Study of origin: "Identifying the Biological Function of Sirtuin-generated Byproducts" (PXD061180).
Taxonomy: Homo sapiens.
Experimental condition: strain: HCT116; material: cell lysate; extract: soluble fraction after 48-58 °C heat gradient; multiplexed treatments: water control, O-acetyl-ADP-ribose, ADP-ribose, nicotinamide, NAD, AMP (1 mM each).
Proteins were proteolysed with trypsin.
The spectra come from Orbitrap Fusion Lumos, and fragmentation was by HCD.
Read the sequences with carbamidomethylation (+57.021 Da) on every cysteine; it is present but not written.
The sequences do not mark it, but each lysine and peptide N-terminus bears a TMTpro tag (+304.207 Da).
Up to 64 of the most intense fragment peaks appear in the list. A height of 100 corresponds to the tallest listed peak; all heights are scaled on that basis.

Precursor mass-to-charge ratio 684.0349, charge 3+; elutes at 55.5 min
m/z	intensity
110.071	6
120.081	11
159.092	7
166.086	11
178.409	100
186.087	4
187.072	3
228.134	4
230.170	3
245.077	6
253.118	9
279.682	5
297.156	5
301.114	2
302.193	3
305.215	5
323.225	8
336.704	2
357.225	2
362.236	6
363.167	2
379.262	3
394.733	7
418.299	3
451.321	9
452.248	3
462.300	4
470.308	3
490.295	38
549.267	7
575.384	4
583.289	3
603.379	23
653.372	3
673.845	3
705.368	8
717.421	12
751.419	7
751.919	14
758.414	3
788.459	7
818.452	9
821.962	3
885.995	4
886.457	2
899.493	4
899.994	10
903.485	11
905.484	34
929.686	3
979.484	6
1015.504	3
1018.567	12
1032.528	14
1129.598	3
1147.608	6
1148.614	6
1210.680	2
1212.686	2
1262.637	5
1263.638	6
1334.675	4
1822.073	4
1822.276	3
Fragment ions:
b2+: 490.30
y8+: 905.48
b3+: 603.38
b7+: 1032.53
y9+: 1018.57
b4+: 717.42
b6+: 903.49
y1+: 166.09
Imm-F: 120.08
y7+: 818.45
y2+: 253.12
y6+: 705.37
b11++: 751.42
y5+: 549.27
b5+: 788.46
y10+ iso1: 1148.61
y10+: 1147.61
y11+ iso1: 1263.64
internal DE: 245.08
b1+: 362.24
y11+: 1262.64
internal PAQ: 297.16
cleaved tag: 305.22
internal NA: 186.09
a3+: 575.38
internal LN: 228.13
b14++: 899.49
a2+: 462.30
internal AD: 187.07
b7-NH3+: 1015.50
internal ISLR: 470.31
y10-H2O+: 1129.60
b6-NH3+: 886.46
y3-H2O+: 363.17
internal NAD: 301.11
internal SLR: 357.23
Leading candidate: GQLNADEISLRPAQSF [99%]
Mods: only the fixed ones; Molecular formula: C83[13C]7H145N23[15N]2O29; Monoisotopic mass: 2049.0816 Da; Mass error: +0.6 ppm; Intensity explained: 57%; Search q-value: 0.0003; From protein: Eukaryotic translation initiation factor 4 gamma 2 (EIF4G2, P78344); Species: Homo sapiens; Termini: one end was not made by the enzyme; Residues whose order the peaks leave open: P12-Q14